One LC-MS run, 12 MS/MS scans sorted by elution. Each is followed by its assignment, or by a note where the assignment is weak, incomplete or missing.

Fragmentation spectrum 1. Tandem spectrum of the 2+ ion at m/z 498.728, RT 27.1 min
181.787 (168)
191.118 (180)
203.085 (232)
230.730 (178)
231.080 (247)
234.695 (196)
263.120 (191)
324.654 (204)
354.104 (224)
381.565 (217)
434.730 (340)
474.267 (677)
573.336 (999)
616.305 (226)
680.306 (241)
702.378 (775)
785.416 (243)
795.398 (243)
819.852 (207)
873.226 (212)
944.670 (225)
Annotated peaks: 474.267 y4, 573.336 y5 +V, 702.378 y6 +E, 785.416 y7-64, 231.080 b2-64
Best candidate: M(+15.99)M(+15.99)EVAIDR
Certainty: 90%
Other contenders: -
Chemical formula: C39H69N11O15S2; Species: Chlorobaculum tepidum; Neutral mass: 995.441 Da

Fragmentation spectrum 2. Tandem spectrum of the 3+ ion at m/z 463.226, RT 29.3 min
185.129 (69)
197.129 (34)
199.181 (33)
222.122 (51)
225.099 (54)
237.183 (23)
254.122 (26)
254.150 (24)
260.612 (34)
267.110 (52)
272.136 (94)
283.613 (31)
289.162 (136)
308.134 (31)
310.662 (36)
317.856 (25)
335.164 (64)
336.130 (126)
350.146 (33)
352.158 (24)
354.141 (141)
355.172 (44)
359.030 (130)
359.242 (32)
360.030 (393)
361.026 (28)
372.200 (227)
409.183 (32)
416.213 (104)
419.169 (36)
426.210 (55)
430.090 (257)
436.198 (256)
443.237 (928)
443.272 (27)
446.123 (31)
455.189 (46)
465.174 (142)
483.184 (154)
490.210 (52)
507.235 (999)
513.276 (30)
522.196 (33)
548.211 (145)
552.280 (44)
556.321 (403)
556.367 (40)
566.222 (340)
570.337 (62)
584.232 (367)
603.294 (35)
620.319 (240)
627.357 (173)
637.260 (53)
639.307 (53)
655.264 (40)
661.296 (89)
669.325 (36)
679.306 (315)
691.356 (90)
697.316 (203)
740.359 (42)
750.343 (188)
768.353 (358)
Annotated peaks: 289.162 y2 +NR, 436.198 y3 +M(+15.99), 507.235 y4 +A, 254.122 y4^2, 620.319 y5 +I, 310.662 y5^2, 691.356 y6 +A, 354.141 b3 +ESH, 483.184 b4 +E, 584.232 b5 +T, 697.316 b6 +L, 768.353 b7 +A, 272.136 y2-17, 372.200 y3-64, 419.169 y3-17, 443.237 y4-64, 490.210 y4-17, 222.122 y4-64^2, 556.321 y5-64, 603.294 y5-17, 627.357 y6-64, 336.130 b3-18, 465.174 b4-18, 566.222 b5-18, 283.613 b5-18^2, 679.306 b6-18, 750.343 b7-18, 455.189 a4, 669.325 a6, 740.359 a7, 185.129 int LA, 225.099 int SH, 267.110 int HE
Best candidate: ESHETLAIAM(+15.99)NR
Certainty: 99%
Other contenders: -
Chemical formula: C56H94N18O21S; Species: Chlorobaculum tepidum; Neutral mass: 1386.656 Da

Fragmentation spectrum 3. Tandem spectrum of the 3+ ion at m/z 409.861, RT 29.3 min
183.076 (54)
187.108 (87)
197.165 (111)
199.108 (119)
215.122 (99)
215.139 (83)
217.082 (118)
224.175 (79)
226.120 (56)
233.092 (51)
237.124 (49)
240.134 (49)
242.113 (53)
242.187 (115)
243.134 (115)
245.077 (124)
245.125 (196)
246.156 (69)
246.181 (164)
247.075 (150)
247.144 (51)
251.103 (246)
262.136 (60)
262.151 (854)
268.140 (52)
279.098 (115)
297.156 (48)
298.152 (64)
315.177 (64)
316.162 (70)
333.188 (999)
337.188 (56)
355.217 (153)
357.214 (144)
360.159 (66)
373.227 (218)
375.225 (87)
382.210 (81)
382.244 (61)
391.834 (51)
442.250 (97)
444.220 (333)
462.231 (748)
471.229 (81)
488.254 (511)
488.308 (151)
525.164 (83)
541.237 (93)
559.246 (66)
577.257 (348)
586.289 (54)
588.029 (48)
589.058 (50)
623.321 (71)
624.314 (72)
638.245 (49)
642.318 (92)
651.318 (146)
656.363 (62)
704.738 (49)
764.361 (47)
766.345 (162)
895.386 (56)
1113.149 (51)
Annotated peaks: 262.151 y2 +SR, 333.188 y3 +A, 462.231 y4 +E, 577.257 y5 +D, 242.187 b2 +KL, 373.227 b3 +M, 488.254 b4 +D, 651.318 b5 +Y, 766.345 b6 +D, 895.386 b7 +E, 245.125 y2-17, 315.177 y3-18, 316.162 y3-17, 444.220 y4-18, 559.246 y5-18, 541.237 y9-18^2, 224.175 b2-18, 355.217 b3-18, 471.229 b4-17, 623.321 a5, 217.082 int DE-28, 245.077 int DE, 247.075 int MD, 251.103 int DY-28, 279.098 int DY, 360.159 int LMD, 525.164 int MDYD
Best candidate: KLMDYDEASR
Certainty: 99%
Other contenders: -
Chemical formula: C51H82N14O19S; Species: Chlorobaculum tepidum; Neutral mass: 1226.561 Da

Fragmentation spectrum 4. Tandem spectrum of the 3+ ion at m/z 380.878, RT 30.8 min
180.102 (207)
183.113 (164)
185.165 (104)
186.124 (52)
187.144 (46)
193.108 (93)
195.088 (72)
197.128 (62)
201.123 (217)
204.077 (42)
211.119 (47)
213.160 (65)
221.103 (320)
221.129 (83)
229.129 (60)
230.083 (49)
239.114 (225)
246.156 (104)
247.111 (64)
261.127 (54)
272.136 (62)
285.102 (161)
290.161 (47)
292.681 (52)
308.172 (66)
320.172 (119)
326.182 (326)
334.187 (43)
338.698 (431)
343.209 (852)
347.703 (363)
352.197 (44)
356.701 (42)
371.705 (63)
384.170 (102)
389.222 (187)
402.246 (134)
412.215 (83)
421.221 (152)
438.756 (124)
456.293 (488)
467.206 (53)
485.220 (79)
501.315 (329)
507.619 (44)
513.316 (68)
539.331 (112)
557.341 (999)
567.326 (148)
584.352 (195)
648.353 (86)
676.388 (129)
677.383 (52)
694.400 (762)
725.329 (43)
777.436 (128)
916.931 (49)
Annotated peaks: 246.156 y2 +AR, 343.209 y3 +P, 456.293 y4 +L, 557.341 y5 +T, 694.400 y6 +H, 347.703 y6^2, 421.221 y7^2 +M(+15.99), 201.123 b2 +SL, 229.129 y2-17, 326.182 y3-17, 539.331 y5-18, 676.388 y6-18, 338.698 y6-18^2, 777.436 y7-64, 389.222 y7-64^2, 412.215 y7-18^2, 183.113 b2-18, 185.165 int LV-28, 211.119 int HT-28, 213.160 int LV, 221.103 int HT-18, 239.114 int HT, 247.111 int VM(+15.99), 285.102 int M(+15.99)H, 334.187 int HTL-18, 352.197 int HTL, 384.170 int VM(+15.99)H, 485.220 int VM(+15.99)HT
Best candidate: SLVM(+15.99)HTLPAR
Certainty: 99%
Other contenders: -
Chemical formula: C49H85N15O14S; Species: Chlorobaculum tepidum; Neutral mass: 1139.612 Da

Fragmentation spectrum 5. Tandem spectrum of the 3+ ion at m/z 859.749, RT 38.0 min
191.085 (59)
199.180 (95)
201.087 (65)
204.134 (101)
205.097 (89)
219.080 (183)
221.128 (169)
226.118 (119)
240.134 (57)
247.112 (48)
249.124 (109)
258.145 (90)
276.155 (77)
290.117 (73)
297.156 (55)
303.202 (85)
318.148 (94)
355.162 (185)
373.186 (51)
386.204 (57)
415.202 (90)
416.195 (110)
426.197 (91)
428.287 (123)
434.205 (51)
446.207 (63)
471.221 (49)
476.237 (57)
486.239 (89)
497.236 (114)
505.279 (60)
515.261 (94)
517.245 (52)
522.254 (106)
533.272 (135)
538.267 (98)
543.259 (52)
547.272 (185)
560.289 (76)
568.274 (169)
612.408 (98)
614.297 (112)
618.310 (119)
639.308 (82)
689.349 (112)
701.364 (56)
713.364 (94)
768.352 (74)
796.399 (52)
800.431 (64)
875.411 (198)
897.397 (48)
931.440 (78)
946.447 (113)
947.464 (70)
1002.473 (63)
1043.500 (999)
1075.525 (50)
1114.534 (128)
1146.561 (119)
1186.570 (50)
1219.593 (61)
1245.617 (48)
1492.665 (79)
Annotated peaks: 276.155 y2 +EK, 476.237 y4 +AE, 547.272 y5 +A, 618.310 y6 +A, 689.349 y7 +A, 875.411 y9 +GE, 946.447 y10 +A, 1043.500 y11 +P, 522.254 y11^2, 1114.534 y12 +A, 205.097 b2 +FG, 533.272 b6, 701.364 b8 +PA, 800.431 b9 +V, 947.464 b10 +M(+15.99), 1075.525 b12 +AG, 1146.561 b13 +A, 258.145 y2-18, 373.186 b4-18, 515.261 b6-18, 505.279 a6, 191.085 int M(+15.99)A-28, 201.087 int EA, 219.080 int M(+15.99)A, 226.118 int PAG, 240.134 int AAP, 247.112 int VM(+15.99), 290.117 int M(+15.99)AA, 297.156 int APAG, 318.148 int AVM(+15.99), 355.162 int PAGE, 415.202 int PAVM(+15.99), 426.197 int PAGEA, 486.239 int PAVM(+15.99)A, 497.236 int PAGEAA, 543.259 int PAVM(+15.99)AG
Best candidate: FGVSAAPAVM(+15.99)AGAVM(+15.99)AAPAGEAAAAEEK
Certainty: 99%
Other contenders: -
Chemical formula: C110H177N29O38S2; Species: Chlorobaculum tepidum; Neutral mass: 2576.225 Da

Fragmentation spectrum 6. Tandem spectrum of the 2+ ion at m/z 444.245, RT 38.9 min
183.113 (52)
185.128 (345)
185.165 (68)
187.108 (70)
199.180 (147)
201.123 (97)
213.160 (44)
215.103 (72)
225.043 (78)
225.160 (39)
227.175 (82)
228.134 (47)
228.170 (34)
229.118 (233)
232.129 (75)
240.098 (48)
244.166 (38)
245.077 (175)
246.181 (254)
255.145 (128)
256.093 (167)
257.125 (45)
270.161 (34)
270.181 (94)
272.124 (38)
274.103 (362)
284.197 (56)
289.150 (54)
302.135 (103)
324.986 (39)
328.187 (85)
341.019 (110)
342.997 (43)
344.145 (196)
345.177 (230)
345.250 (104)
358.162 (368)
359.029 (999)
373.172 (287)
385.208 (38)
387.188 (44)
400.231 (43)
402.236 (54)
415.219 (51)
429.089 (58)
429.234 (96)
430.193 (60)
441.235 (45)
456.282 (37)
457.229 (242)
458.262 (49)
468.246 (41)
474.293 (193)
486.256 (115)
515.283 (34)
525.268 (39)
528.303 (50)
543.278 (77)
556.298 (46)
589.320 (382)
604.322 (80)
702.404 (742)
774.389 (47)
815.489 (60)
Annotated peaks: 232.129 y2 +VN, 289.150 y3 +G, 402.236 y4 +I, 274.103 b3 +ASD, 373.172 b4 +V, 486.256 b5 +I, 215.103 y2-17, 272.124 y3-17, 385.208 y4-17, 256.093 b3-18, 468.246 b5-18, 345.177 a4, 458.262 a5
Best candidate: ASDVIIGVN
Certainty: 99%
Other contenders: -
Chemical formula: C38H66N10O14; Species: Chlorobaculum tepidum; Neutral mass: 886.475 Da

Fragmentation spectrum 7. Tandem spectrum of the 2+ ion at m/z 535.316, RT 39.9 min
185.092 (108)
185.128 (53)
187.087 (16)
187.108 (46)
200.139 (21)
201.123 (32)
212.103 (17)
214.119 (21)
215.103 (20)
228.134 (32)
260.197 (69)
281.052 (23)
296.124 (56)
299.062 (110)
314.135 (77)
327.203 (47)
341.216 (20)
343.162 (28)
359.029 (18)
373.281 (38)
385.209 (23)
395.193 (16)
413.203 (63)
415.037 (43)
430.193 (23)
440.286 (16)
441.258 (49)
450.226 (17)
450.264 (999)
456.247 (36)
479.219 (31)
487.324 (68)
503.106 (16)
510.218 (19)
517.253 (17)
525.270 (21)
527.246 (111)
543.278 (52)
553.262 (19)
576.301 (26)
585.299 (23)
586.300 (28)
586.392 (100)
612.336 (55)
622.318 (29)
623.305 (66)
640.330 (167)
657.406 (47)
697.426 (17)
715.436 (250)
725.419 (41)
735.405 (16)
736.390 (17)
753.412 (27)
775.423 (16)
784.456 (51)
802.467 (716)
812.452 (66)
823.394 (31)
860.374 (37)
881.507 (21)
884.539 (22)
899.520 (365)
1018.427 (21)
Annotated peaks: 260.197 y2 +LK, 373.281 y3 +L, 487.324 y4 +N, 586.392 y5 +V, 715.436 y6 +E, 802.467 y7 +S, 899.520 y8 +P, 450.264 y8^2, 697.426 y6-18, 784.456 y7-18, 881.507 y8-18, 441.258 y8-18^2, 185.092 int PS, 200.139 int NL-28, 214.119 int VN, 228.134 int NL, 296.124 int PSE-18, 314.135 int PSE, 327.203 int VNL, 341.216 int NLL, 343.162 int EVN, 413.203 int PSEV, 430.193 int SEVN, 440.286 int VNLL, 456.247 int EVNL, 527.246 int PSEVN, 640.330 int PSEVNL
Best candidate: GIPSEVNLLK
Certainty: 99%
Other contenders: -
Chemical formula: C48H84N12O15; Species: Chlorobaculum tepidum; Neutral mass: 1068.617 Da

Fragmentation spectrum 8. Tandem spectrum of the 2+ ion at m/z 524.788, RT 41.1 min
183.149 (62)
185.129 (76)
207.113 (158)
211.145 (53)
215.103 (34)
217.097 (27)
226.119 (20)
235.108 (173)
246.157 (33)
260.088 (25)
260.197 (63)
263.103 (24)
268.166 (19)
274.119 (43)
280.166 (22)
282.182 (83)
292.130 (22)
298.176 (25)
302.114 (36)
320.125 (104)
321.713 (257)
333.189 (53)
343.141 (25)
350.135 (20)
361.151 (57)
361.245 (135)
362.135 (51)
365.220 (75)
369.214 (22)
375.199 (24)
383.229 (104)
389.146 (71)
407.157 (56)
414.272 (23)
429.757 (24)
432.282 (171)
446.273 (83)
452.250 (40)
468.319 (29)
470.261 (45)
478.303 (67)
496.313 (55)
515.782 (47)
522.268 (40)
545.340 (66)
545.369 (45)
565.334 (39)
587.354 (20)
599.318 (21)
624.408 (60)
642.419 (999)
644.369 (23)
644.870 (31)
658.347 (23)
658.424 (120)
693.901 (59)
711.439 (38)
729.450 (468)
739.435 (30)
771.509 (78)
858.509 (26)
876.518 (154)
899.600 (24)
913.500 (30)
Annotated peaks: 260.197 y2 +LK, 361.245 y3 +T, 432.282 y4 +A, 545.369 y5 +L, 642.419 y6 +P, 321.713 y6^2, 729.450 y7 +S, 876.518 y8 +F, 320.125 b3 +GDF, 407.157 b4 +S, 414.272 y4-18, 624.408 y6-18, 711.439 y7-18, 858.509 y8-18, 429.757 y8-18^2, 302.114 b3-18, 389.146 b4-18, 292.130 a3, 515.782 prec-18^2, 183.149 int PL-28, 185.129 int LA, 207.113 int FS-28, 211.145 int PL, 217.097 int FS-18, 235.108 int FS, 263.103 int DF, 280.166 int SPL-18, 282.182 int PLA, 298.176 int SPL, 350.135 int DFS, 369.214 int SPLA, 383.229 int PLAT, 496.313 int PLATL
Best candidate: GDFSPLATLK
Certainty: 99%
Other contenders: -
Chemical formula: C48H77N11O15; Species: Chlorobaculum tepidum; Neutral mass: 1047.561 Da

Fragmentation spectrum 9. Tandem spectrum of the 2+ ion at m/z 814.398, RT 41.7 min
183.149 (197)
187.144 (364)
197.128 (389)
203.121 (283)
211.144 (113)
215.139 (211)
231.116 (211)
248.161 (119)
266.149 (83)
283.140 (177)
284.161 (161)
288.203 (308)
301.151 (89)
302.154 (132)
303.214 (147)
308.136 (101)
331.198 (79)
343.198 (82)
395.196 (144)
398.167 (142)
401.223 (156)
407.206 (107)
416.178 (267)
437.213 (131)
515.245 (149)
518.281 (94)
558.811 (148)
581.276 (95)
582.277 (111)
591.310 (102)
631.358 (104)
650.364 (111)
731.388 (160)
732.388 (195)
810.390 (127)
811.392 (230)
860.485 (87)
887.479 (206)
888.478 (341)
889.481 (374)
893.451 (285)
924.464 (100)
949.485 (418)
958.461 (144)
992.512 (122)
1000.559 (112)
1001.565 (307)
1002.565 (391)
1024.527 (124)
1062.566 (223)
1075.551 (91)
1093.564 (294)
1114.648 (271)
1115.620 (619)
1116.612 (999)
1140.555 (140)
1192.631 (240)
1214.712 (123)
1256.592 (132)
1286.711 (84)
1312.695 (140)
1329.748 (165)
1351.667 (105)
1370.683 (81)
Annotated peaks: 248.161 y2 +TK, 395.196 y3 +M(+15.99), 581.276 y4 +W, 215.139 b2 +LT, 331.198 y3-64, 197.128 b2-18, 284.161 b3-18, 187.144 a2
Best candidate: LTSSTDTLDLWM(+15.99)TK
Certainty: 90%
Other contenders: -
Chemical formula: C70H114N16O26S; Species: Chlorobaculum tepidum; Neutral mass: 1626.781 Da

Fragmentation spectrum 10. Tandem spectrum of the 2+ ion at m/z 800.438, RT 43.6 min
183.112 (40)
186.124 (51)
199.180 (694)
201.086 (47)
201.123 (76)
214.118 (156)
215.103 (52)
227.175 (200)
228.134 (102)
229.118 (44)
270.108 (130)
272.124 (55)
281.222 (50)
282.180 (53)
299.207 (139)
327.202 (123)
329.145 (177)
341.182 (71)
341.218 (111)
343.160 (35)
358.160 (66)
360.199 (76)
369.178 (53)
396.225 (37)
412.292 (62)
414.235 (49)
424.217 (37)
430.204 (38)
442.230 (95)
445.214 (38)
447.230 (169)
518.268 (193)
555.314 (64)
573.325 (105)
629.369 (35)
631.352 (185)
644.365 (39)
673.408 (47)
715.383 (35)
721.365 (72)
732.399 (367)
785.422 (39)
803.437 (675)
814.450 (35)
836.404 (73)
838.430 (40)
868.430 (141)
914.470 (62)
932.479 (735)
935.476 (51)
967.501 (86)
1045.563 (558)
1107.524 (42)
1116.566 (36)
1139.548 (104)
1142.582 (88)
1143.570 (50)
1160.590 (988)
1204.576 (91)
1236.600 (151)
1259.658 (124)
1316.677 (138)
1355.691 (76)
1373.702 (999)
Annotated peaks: 360.199 y3 +GQR, 447.230 y4 +S, 518.268 y5 +A, 631.352 y6 +L, 732.399 y7 +T, 803.437 y8 +A, 932.479 y9 +E, 1045.563 y10 +L, 1160.590 y11 +D, 1259.658 y12 +V, 1316.677 y13 +G, 1373.702 y14 +G, 227.175 b2 +LI, 341.218 b4 +GG, 555.314 b6 +VD, 430.204 y4-17, 785.422 y8-18, 914.470 y9-18, 1142.582 y11-18, 1143.570 y11-17, 1355.691 y14-18, 199.180 a2, 201.086 int EA, 201.123 int DL-28, 214.118 int GGV, 215.103 int VD, 228.134 int IGG, 229.118 int DL, 272.124 int GVD, 327.202 int IGGV, 329.145 int GGVD, 358.160 int DLE
Best candidate: LIGGVDLEATLASGQR
Certainty: 99%
Other contenders: -
Chemical formula: C68H118N20O24; Species: Chlorobaculum tepidum; Neutral mass: 1598.861 Da

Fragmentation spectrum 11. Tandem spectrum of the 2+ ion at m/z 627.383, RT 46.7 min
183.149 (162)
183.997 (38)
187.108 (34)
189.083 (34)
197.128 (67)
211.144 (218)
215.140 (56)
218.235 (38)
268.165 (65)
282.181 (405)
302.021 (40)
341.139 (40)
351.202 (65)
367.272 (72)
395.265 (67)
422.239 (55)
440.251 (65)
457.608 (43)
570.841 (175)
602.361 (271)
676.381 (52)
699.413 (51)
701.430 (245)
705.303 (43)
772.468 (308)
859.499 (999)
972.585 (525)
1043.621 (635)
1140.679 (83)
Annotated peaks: 602.361 y5, 701.430 y6 +V, 772.468 y7 +A, 859.499 y8 +S, 972.585 y9 +L, 1043.621 y10 +A, 1140.679 y11 +P, 570.841 y11^2, 211.144 b2 +LP, 282.181 b3 +A, 395.265 b4 +L, 183.149 a2, 367.272 a4, 187.108 int VS, 440.251 int PALSA
Best candidate: LPALSAVSQVLR
Certainty: 99%
Other contenders: -
Chemical formula: C56H100N16O16; Species: Chlorobaculum tepidum; Neutral mass: 1252.751 Da

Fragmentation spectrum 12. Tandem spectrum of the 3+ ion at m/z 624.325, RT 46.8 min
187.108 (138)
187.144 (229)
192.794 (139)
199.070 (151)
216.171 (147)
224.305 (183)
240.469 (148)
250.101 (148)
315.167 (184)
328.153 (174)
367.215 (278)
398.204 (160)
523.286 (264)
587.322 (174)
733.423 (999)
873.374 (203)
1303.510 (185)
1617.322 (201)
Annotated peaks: 523.286 y5, 733.423 y7 +PI, 367.215 y7^2, 587.322 int PIGGYV
Best candidate: IGETEYGIGAFPIGGYVK
Certainty: 60%
Other contenders: -
Neutral mass: 1869.953 Da

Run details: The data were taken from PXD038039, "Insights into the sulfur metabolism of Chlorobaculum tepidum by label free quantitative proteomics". The biological source of the sample is Chlorobaculum tepidum TLS. Conditions of this sample: material: extracellular sulfur globules; time: 40 hours post incubation. The enzyme used for digestion was trypsin. Precursor fragmentation: HCD.